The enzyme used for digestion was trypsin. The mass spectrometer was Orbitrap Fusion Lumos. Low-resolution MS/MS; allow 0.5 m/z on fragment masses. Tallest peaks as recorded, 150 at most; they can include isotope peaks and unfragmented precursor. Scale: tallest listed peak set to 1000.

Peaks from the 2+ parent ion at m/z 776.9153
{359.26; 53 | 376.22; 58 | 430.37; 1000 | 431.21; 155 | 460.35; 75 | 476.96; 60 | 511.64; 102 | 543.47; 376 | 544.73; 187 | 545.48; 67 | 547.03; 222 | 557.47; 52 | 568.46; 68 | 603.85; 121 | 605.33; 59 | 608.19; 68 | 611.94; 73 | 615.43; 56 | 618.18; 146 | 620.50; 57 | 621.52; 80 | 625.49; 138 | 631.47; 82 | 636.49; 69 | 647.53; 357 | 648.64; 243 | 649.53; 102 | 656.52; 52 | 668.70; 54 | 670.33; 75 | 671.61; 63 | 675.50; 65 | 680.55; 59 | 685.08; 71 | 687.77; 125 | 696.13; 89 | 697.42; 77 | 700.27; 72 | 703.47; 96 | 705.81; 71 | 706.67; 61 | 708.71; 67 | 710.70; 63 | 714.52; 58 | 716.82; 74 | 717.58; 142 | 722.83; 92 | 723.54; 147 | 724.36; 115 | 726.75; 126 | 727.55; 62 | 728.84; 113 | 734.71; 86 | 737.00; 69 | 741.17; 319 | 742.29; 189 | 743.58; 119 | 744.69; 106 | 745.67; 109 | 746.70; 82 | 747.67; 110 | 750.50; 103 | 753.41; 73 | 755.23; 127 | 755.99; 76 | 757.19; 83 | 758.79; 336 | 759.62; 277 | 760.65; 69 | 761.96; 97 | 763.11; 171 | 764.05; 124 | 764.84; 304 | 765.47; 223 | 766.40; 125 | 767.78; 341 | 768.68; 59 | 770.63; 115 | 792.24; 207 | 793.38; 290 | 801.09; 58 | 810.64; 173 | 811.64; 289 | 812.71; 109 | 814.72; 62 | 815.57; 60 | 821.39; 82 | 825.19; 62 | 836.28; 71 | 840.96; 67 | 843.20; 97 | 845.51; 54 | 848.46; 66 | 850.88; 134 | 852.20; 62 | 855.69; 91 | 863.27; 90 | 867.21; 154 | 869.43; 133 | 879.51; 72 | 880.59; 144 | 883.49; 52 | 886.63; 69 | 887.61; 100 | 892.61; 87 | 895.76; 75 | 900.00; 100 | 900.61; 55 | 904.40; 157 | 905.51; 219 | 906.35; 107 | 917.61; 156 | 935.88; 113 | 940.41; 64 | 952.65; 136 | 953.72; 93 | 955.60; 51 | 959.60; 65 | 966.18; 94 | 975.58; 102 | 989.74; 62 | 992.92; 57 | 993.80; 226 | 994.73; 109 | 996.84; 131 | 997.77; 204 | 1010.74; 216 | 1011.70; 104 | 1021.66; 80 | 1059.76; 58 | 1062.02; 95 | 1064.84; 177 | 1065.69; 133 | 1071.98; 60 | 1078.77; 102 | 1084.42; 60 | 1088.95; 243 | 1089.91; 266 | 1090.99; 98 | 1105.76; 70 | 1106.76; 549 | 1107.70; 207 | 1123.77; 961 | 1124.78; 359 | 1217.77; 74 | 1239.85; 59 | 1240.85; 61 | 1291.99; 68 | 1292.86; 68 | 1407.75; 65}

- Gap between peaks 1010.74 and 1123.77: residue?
  gap=113.03; residue=leucine or isoleucine (L/I); residue mass=113.08

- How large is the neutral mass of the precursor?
  A neutral mass of 1551.816 Da follows from (m/z − 1.00728) × 2.

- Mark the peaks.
  376.22: b3, 430.37: y4, 431.21: y4 M+1, 543.47: y5, 636.49: b5, 656.52: y6, 765.47: b6-H2O, 766.40: b6-H2O M+1, 767.78: p-H2O 2+, 770.63: y7, 879.51: b7-H2O, 880.59: b7-NH3, 900.61: y8-NH3, 917.61: y8, 1010.74: b8, 1011.70: b8 M+1, 1064.84: y9, 1065.69: y9 M+1, 1105.76: b9-H2O, 1106.76: b9-NH3, 1107.70: b9-NH3 M+1, 1123.77: b9, 1124.78: b9 M+1, 1291.99: b11

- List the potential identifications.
  FLDLFM[+15.9949]NLLPASR
ID confidence: 99%

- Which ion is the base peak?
  Peak at m/z 430.37, assigned y4: the last 4 residues (PASR), charge 1+.

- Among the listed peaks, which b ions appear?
  b3, b5, b8, b9 and b11.